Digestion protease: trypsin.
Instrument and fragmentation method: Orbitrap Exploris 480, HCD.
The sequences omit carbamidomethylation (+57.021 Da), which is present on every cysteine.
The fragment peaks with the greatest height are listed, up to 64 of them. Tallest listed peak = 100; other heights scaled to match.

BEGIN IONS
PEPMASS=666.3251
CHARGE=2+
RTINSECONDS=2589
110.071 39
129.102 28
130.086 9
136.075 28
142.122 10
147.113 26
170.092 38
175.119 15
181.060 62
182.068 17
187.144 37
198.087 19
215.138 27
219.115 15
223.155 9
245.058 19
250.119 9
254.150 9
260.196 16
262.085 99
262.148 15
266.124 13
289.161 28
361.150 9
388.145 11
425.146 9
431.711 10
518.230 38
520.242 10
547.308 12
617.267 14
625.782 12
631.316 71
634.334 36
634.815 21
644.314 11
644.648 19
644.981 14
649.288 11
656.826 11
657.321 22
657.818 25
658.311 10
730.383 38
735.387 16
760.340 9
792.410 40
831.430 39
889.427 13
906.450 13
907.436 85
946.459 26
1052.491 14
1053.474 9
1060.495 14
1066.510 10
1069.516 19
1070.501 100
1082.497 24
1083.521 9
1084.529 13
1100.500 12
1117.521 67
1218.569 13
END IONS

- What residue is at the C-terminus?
  Arginine, R.

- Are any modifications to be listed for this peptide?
  Modifications to report: none.

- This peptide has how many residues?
  Residues: 12.

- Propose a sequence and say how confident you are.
  LTGNDTVINDNR (confidence 90%)

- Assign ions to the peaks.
  631.316 y5
1117.521 y10
831.430 y7
518.230 y4
730.383 y6
187.144 a2
289.161 y2
215.138 b2
946.459 y8
657.818 p-NH3++
657.321 p-H2O++
175.119 y1
1060.495 y9
1218.569 y11
1100.500 y10-NH3
388.145 int(TGND)
254.150 b3-H2O
Probable co-eluting peptide: NM(+15.99)YNGTSGTELK, charge 2, m/z 665.80; its peaks: y1 147.113, y2 260.196, b2 262.085, b3 425.146, y5 547.308, y7 735.387, y8 792.410, y9 906.450, y10 1069.516